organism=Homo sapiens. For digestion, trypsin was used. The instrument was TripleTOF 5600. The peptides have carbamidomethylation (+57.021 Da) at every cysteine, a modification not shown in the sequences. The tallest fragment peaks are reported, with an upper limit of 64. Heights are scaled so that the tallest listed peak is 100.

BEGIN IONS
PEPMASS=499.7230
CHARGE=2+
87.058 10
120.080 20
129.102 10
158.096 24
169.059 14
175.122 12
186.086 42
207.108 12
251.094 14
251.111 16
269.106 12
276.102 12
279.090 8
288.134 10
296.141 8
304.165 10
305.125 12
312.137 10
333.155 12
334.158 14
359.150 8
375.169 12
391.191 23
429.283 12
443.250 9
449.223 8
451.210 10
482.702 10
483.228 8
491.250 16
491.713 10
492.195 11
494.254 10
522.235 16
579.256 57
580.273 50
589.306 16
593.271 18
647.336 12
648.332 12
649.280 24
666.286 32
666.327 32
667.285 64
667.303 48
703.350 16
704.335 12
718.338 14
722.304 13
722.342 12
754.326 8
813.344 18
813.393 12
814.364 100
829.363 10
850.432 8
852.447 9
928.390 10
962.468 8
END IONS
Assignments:
  579.256 y5
  186.086 b2
  666.286 y6
  391.191 y3
  120.080 imm(F)
  813.344 y7
  522.235 y4
  169.059 b2-NH3
  333.155 b3
  175.122 y1
  276.102 int SGM
  304.165 y2
Peptide matches:
1. ANFSGMSER	very strong, 99%
Modifications: none
Calculated monoisotopic mass: 997.4287 Da
Intensity explained: 25%
Cleavages seen: 7 of 8
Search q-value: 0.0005
Protein: Plasminogen activator inhibitor 2 (SERPINB2, P05120)
Taxon: Homo sapiens
Observed mass: 997.431 Da